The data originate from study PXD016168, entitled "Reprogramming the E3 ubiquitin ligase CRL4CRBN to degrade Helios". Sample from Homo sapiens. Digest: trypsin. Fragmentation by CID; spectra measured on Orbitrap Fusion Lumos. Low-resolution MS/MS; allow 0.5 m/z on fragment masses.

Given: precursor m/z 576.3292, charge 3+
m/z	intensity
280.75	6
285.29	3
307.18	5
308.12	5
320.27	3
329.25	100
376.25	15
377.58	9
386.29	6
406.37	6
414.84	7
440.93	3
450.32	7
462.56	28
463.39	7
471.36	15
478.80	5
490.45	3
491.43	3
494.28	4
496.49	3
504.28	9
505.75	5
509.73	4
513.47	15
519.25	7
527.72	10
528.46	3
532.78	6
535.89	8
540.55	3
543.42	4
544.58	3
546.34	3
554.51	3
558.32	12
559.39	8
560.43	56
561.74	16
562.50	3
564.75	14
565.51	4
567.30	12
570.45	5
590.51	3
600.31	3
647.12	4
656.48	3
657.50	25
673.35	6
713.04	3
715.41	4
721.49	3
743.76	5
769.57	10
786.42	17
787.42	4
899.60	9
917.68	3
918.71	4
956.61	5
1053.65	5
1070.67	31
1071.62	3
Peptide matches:
1. TAIC(cam)NLILGNPPSK(tmt) (prob. 0.99)
Calculated mass: 1725.9650 Da
Bonds covered: 8 of 13
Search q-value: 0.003
Stretches of unproven order: T1-I3, C4-L6, P12-S13
Ions assigned:
280.75	6	unassigned
285.29	3	unassigned
307.18	5	unassigned
308.12	5	unassigned
320.27	3	unassigned
329.25	100	y4^2
376.25	15	y1
377.58	9	unassigned
386.29	6	unassigned
406.37	6	unassigned
414.84	7	y6^2
440.93	3	unassigned
450.32	7	b8^2
462.56	28	y7-H2O^2
463.39	7	unassigned
471.36	15	y7^2
478.80	5	b9^2
490.45	3	unassigned
491.43	3	unassigned
494.28	4	unassigned
496.49	3	unassigned
504.28	9	unassigned
505.75	5	unassigned
509.73	4	unassigned
513.47	15	unassigned
519.25	7	unassigned
527.72	10	y8^2
528.46	3	unassigned
532.78	6	unassigned
535.89	8	b10^2
540.55	3	unassigned
543.42	4	unassigned
544.58	3	unassigned
546.34	3	unassigned
554.51	3	unassigned
558.32	12	unassigned
559.39	8	unassigned
560.43	56	y3
561.74	16	unassigned
562.50	3	unassigned
564.75	14	unassigned
565.51	4	unassigned
567.30	12	unassigned
570.45	5	unassigned
590.51	3	unassigned
600.31	3	unassigned
647.12	4	unassigned
656.48	3	unassigned
657.50	25	y4
673.35	6	b6
713.04	3	unassigned
715.41	4	unassigned
721.49	3	y11^2
743.76	5	unassigned
769.57	10	unassigned
786.42	17	b7
787.42	4	b7+i
899.60	9	b8
917.68	3	unassigned
918.71	4	unassigned
956.61	5	b9
1053.65	5	b10-NH3
1070.67	31	b10
1071.62	3	b10+i